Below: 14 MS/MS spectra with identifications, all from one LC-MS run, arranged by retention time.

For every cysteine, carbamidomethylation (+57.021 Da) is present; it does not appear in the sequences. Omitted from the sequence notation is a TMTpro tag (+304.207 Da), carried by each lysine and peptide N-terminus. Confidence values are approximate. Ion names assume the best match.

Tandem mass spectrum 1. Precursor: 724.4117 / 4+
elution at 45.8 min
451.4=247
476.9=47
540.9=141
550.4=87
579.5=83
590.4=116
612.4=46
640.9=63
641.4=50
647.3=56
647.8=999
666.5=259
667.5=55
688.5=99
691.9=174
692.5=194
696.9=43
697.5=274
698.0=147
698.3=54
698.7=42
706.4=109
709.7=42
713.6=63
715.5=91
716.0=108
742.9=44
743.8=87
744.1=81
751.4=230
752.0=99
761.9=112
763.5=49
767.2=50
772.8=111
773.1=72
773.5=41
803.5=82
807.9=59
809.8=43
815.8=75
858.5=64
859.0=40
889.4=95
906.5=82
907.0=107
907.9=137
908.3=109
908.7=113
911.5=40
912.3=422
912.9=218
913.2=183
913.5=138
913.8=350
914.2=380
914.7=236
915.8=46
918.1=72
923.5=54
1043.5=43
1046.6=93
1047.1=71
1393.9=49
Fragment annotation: y1+ +K 451.4 | y2+ +Q 579.5 | y3+ +S 666.5 | y4+ +H 803.5 | y10++ 751.4 | y11++ +I 807.9 | y12++ +T 858.5 | y13++ +V 907.9 | b3++ +SQK 476.9 | b4++ +Q 540.9 | b5++ +V 590.4 | b6++ +T 640.9 | b7+ +I 1393.9 | b7++ 697.5 | b11++ 918.1 | b13++ +QE 1046.6 | b14+++ +H 744.1 | b15+++ +S 772.8 | y6-NH3+ 1043.5 | y3+ M+1 667.5
Rank 1: SQKQVTIPSQEQEHSQK - 0.99

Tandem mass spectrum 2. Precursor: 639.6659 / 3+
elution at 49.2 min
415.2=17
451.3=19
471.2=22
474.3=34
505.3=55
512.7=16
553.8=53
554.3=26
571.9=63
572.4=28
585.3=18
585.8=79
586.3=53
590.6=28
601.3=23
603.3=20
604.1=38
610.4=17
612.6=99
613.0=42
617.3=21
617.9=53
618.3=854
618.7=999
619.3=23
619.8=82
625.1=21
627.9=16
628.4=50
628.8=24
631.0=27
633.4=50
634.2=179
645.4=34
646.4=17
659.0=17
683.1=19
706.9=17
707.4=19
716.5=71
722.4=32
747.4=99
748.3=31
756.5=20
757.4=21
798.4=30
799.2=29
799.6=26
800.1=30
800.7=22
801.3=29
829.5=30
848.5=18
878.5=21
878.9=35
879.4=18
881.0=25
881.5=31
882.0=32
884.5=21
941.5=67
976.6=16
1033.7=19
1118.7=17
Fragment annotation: y4+ 474.3 | y6+ +LC 747.4 | y7+ +H 884.5 | y8+ +G 941.5 | y10++ +LM(+15.99) 601.3 | y13++ +TPN 757.4 | b2+ +VT 505.3 | b4+ +PN 716.5 | b5+ +L 829.5 | b7+ +M(+15.99)G 1033.7 | b8++ +H 585.8 | b10++ +LC 722.4 | y5-NH3+ 617.3 | y6+ M+1 748.3
Rank 1: VTPNLM(+15.99)GHLCGNQR - 0.99

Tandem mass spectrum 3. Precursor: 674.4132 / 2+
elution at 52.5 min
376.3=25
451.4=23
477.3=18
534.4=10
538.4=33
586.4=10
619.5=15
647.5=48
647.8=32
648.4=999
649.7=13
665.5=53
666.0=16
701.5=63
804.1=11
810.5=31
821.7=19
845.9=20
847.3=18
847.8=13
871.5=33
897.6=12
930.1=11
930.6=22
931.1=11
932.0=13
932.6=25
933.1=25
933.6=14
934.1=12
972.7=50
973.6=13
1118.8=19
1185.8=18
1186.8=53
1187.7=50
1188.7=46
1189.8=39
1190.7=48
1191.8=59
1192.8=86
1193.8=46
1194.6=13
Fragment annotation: y1+ +K 451.4 | y2+ +S 538.4 | y3+ +Y 701.5 | y5+ +GI 871.5 | y6+ +T 972.7 | b1+ +A 376.3 | b4+ +TGI 647.5 | b5+ +Y 810.5 | precursor-H2O++ 665.5 | y6+ M+1 973.6
Rank 1: ATGIYSK - 0.90

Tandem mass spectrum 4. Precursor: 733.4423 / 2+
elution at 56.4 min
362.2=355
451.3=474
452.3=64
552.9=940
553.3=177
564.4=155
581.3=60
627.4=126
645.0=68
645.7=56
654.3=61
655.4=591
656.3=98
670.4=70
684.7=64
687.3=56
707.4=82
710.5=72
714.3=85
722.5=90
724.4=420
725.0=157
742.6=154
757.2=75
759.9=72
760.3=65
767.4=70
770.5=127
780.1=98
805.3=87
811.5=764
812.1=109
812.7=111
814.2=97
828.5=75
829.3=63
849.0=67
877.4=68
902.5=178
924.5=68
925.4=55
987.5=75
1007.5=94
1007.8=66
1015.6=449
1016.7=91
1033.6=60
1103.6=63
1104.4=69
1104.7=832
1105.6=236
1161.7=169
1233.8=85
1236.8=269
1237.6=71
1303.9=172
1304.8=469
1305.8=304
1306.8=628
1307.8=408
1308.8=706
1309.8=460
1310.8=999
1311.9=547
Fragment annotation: y1+ +K 451.3 | y2+ +I 564.4 | y4+ +SC 811.5 | y6+ +PV 1007.5 | y7+ +P 1104.7 | y7++ 552.9 | b1+ +G 362.2 | b4+ +PPV 655.4 | b5+ +S 742.6 | b6+ +C 902.5 | b7+ +I 1015.6 | y3-NH3+ 707.4 | a4+ 627.4 | a7+ 987.5 | y1+ M+1 452.3 | b4+ M+1 656.3 | b7+ M+1 1016.7 | y7+ M+1 1105.6
Rank 1: GPPVSCIK - 0.99

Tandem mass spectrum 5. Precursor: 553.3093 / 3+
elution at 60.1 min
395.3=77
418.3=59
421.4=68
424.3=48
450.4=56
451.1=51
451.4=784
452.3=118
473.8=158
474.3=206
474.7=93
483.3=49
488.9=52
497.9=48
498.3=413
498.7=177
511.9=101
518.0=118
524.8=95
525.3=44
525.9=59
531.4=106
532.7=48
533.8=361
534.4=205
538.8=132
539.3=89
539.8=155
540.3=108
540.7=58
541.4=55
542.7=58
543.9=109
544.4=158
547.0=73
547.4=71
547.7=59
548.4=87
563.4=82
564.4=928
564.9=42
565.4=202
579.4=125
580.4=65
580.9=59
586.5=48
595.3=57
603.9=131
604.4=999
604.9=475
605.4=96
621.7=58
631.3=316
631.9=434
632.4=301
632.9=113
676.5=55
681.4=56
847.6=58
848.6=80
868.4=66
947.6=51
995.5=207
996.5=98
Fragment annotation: y1+ +K 451.4 | y2+ +I 564.4 | y5++ +DGV 418.3 | y8++ +GSV 539.8 | b7+ 995.5 | b7++ 498.3 | b9++ +VI 604.4 | b8-H2O++ 538.8 | y1+ M+1 452.3 | b7+ M+1 996.5
Rank 1: DCGSVDGVIK - 0.99

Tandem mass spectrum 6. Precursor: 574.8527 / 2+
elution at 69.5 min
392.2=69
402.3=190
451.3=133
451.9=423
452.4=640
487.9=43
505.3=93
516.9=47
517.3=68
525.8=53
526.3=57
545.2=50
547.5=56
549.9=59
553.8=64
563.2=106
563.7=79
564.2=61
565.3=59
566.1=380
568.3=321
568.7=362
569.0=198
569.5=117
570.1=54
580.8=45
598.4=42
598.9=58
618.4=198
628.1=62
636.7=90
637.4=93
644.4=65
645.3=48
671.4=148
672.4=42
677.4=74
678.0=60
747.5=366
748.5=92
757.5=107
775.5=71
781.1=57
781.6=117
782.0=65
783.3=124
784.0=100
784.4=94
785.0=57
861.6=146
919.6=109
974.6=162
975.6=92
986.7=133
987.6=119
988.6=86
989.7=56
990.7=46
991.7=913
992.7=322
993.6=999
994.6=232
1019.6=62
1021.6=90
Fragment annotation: y3+ +NLR 402.3 | y5+ +LE 644.4 | y6+ +I 757.5 | b1+ +S 392.2 | b2+ +I 505.3 | b3+ +L 618.4 | b4+ +E 747.5 | b5+ +N 861.6 | b6+ +L 974.6 | precursor-H2O++ 566.1 | b4+ M+1 748.5 | b6+ M+1 975.6
Rank 1: SILENLR - 0.90

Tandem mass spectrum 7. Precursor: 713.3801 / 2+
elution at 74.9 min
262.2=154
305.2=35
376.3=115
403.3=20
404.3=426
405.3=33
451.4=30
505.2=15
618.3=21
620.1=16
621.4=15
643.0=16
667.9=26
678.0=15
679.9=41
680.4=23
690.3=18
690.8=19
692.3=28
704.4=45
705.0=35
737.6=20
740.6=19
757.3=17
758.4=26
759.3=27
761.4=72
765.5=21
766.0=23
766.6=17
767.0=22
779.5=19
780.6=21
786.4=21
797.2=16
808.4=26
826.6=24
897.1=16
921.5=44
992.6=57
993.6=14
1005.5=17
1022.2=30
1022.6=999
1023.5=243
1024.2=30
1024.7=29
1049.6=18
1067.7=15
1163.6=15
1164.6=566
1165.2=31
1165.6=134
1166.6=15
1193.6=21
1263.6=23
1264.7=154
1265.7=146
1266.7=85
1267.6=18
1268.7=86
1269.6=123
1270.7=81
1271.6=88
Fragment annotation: y2+ +SR 262.2 | y6+ 618.3 | y7+ +F 765.5 | y9+ +PC 1022.6 | b1+ +V 404.3 | b4+ +PCF 808.4 | b5+ +L 921.5 | b6+ +A 992.6 | b7+ +G 1049.6 | b8+ +D 1164.6 | a1+ 376.3 | a4+ 780.6 | precursor-H2O++ 704.4 | b1+ M+1 405.3 | b6+ M+1 993.6 | y9+ M+1 1023.5
Rank 1: VPCFLAGDSR - 0.99

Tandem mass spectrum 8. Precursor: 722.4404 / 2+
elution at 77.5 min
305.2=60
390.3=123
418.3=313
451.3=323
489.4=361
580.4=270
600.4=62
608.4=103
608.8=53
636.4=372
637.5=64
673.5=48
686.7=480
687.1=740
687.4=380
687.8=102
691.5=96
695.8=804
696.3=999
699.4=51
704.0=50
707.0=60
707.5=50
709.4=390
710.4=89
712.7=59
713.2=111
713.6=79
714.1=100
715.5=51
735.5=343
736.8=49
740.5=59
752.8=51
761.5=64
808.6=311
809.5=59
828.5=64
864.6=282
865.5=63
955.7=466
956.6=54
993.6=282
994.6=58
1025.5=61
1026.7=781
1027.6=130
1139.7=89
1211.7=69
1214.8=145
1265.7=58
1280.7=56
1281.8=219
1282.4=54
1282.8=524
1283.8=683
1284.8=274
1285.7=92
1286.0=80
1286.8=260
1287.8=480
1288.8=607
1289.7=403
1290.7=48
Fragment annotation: y1+ +K 451.3 | y2+ +E 580.4 | y3+ +E 709.4 | y4+ +V 808.6 | y5+ +F 955.7 | y6+ +A 1026.7 | b1+ +L 418.3 | b2+ +A 489.4 | b3+ +F 636.4 | b4+ +V 735.5 | b5+ +E 864.6 | b6+ +E 993.6 | y3-H2O+ 691.5 | a1+ 390.3 | a3+ 608.4 | a4+ 707.5 | precursor-H2O++ 713.2 | b3+ M+1 637.5 | y3+ M+1 710.4 | y4+ M+1 809.5 | b5+ M+1 865.5 | y5+ M+1 956.6 | b6+ M+1 994.6 | y6+ M+1 1027.6
Rank 1: LAFVEEK - 0.99

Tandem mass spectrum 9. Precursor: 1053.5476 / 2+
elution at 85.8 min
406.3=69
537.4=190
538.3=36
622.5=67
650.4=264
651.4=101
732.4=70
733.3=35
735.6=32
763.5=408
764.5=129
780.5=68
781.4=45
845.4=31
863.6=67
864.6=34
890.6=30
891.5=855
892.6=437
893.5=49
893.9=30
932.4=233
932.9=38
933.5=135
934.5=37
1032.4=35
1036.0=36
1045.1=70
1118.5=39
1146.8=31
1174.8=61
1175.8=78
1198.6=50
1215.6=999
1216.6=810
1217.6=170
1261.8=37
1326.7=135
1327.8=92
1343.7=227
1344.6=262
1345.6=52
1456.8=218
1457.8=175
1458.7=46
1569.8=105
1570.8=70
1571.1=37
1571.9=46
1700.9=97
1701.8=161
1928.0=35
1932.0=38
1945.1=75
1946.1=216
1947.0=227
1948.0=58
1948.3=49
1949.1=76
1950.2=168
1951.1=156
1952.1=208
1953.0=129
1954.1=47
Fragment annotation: y6+ 732.4 | y7+ +L 845.4 | y8+ +S 932.4 | y10+ +GE 1118.5 | y11+ +P 1215.6 | y12+ +Q 1343.7 | y13+ +L 1456.8 | y14+ +L 1569.8 | y15+ +M 1700.9 | b1+ +T 406.3 | b2+ +M 537.4 | b3+ +L 650.4 | b4+ +L 763.5 | b5+ +Q 891.5 | b8+ +PGE 1174.8 | b9+ +S 1261.8 | b15+ 1932.0 | y11-NH3+ 1198.6 | y12-NH3+ 1326.7 | a3+ 622.5 | a4+ 735.6 | a5+ 863.6 | b2+ M+1 538.3 | b3+ M+1 651.4 | y6+ M+1 733.3 | b4+ M+1 764.5 | b5+ M+1 892.6 | y11+ M+1 1216.6 | y12-NH3+ M+1 1327.8 | y13+ M+1 1457.8 | y14+ M+1 1570.8
Rank 1: TMLLQPGESLGSYSYR - 0.99

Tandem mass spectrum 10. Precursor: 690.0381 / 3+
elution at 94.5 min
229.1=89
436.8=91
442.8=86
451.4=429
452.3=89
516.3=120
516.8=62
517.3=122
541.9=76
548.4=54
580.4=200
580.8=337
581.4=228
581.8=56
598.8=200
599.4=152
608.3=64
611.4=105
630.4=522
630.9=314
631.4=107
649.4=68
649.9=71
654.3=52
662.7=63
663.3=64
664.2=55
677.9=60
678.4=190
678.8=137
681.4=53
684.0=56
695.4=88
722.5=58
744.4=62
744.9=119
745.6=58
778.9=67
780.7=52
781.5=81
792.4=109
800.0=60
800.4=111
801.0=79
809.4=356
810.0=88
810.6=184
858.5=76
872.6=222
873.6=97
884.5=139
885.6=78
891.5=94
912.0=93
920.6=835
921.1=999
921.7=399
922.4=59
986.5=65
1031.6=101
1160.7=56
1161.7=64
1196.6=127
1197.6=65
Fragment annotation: y1+ +K 451.4 | y2+ +E 580.4 | y3+ +D 695.4 | b5+ 884.5 | b5++ 442.8 | b6+ +F 1031.6 | b6++ 516.3 | b7+ +E 1160.7 | b7++ 580.8 | b8++ +V 630.4 | b10++ +ND 744.9 | y4-NH3+ 792.4 | y5-NH3+ 891.5 | b11-H2O++ 800.4 | y3-NH3+ or b9-H2O++ 678.4 | y4+ or b11++ 809.4 | y1+ M+1 452.3 | b5+ M+1 885.6
Rank 1: TFM(+15.99)LAFEVNDEK - 0.90

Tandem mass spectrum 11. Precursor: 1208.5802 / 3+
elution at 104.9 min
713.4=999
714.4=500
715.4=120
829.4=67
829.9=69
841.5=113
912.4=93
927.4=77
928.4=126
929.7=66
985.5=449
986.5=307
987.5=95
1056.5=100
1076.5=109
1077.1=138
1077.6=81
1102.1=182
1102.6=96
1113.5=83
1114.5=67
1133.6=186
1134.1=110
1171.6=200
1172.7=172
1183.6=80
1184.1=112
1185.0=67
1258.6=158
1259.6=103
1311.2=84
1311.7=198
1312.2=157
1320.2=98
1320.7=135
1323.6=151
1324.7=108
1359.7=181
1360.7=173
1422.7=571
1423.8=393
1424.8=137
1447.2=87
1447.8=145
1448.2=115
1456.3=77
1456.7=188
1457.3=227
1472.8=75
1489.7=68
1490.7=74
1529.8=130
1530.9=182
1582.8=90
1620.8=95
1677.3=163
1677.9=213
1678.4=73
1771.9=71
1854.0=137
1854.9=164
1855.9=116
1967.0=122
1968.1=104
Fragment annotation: y6+ 713.4 | y7+ +Q 841.5 | y8+ +S 928.4 | y9+ +G 985.5 | y10+ +W 1171.6 | y11+ +S 1258.6 | y12+ +T 1359.7 | y13+ +I 1472.8 | y14+ +G 1529.8 | y15++ +Q 829.4 | b6+ 912.4 | b8+ +SG 1056.5 | b9+ +G 1113.5 | b11+ +PL 1323.6 | b12+ +V 1422.7 | b13+ +C 1582.8 | b16+ +DGV 1854.0 | b16++ 927.4 | b17+ +L 1967.0 | b19++ +QG 1076.5 | b21++ +IT 1183.6 | b23++ +SW 1320.2 | b26++ +GSQ 1456.3 | b23-H2O++ 1311.2 | b26-H2O++ 1447.2 | y6+ M+1 714.4 | y9+ M+1 986.5 | b9+ M+1 1114.5 | y10+ M+1 1172.7 | y11+ M+1 1259.6 | b11+ M+1 1324.7 | y12+ M+1 1360.7 | b12+ M+1 1423.8 | b16+ M+1 1854.9 | b17+ M+1 1968.1
Rank 1: STCSGDSGGPLVCDGVLQGITSWGSQPCALPR - 0.99

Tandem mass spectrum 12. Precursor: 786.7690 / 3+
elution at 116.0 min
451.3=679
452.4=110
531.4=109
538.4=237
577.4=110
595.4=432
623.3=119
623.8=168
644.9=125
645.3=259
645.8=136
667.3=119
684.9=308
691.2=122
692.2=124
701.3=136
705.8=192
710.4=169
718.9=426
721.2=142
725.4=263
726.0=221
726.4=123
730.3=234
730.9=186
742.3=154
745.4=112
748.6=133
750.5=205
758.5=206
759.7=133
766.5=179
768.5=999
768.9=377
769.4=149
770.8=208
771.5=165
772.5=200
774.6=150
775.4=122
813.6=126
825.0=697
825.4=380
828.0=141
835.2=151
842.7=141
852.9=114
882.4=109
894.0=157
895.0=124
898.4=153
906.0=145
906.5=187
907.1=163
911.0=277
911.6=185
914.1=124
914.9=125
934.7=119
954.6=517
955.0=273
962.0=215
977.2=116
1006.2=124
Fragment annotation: y1+ +K 451.3 | y2+ +S 538.4 | y3+ +G 595.4 | y4+ +D 710.4 | b9++ 645.3 | b10++ +F 718.9 | b11++ +V 768.5 | b12++ +I 825.0 | b14++ +DG 911.0 | b15++ +S 954.6 | a3+ 667.3 | y1+ M+1 452.4
Rank 1: CTEGPIDLVFVIDGSK - 0.90

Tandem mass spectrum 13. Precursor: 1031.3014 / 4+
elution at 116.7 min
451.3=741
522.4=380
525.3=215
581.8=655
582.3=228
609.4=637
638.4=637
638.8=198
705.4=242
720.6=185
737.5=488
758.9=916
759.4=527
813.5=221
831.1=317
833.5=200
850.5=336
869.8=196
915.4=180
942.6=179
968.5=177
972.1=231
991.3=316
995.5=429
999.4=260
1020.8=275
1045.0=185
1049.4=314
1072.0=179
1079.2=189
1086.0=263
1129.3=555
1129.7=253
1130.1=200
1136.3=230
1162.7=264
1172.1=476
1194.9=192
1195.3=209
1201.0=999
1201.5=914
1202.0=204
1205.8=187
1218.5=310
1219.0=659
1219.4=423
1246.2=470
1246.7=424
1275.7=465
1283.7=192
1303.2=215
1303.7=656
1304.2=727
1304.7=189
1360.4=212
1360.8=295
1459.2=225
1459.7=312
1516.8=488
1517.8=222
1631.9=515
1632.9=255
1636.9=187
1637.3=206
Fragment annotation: y1+ +K 451.3 | y2+ +A 522.4 | y3+ +S 609.4 | y4+ +Q 737.5 | y5+ +L 850.5 | y17++ 1246.2 | y17+++ 831.1 | y18++ +D 1303.7 | y18+++ 869.8 | y19++ +I 1360.4 | b4+ 705.4 | b5+ +Q 833.5 | b7+ +TD 1049.4 | b8+ +L 1162.7 | b9+ +L 1275.7 | b11+ +QI 1516.8 | b12+ +D 1631.9 | b15++ +PNF 995.5 | b18++ +GSK 1283.7 | b11+ M+1 1517.8 | b12+ M+1 1632.9
Rank 1: DDVAQTDLLQIDPNFGSKEDFDSLLQSAK - 0.99

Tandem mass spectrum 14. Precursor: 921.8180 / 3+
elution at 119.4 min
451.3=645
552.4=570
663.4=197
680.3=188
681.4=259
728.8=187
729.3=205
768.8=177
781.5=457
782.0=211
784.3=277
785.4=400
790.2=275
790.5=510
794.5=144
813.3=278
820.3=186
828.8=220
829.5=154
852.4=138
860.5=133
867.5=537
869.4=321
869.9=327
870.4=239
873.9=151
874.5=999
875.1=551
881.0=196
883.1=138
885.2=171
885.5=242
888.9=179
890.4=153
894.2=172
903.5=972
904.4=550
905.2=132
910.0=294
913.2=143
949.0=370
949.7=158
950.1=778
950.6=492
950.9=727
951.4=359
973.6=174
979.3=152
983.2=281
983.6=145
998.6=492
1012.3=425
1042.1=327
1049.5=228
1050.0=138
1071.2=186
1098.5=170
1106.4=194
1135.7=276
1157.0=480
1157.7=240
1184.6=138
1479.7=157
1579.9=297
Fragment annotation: y1+ +K 451.3 | y2+ +T 552.4 | y3+ +E 681.4 | y5+ +DA 867.5 | y6+ +M 998.6 | y7+ +W 1184.6 | b3+ +EVF 680.3 | b7+ 1135.7 | b11+ 1579.9 | b11++ 790.5 | b13++ +WM 949.0 | b15++ +DA 1042.1 | b16++ +E 1106.4 | b17++ +T 1157.0 | b11-H2O++ 781.5 | b12-H2O++ 874.5 | y3-H2O+ or b3-NH3+ 663.4
Rank 1: EVFIQTLDDLTWMDAETK - 0.90

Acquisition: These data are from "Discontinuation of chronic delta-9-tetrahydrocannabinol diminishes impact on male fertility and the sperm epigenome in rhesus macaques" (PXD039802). The biological material was derived from Macaca mulatta. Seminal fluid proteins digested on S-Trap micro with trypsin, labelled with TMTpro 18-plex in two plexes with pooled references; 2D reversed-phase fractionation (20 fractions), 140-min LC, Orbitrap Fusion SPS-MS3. Conditions of this sample: run type: fraction series; material: seminal fluid; mixed conditions: pre-THC, moderate THC, heavy THC and post-discontinuation samples plus pooled reference. Protein cleavage by trypsin. Instrument for these spectra: Orbitrap Fusion. Fragment masses are of low resolution, good to about 0.5 m/z.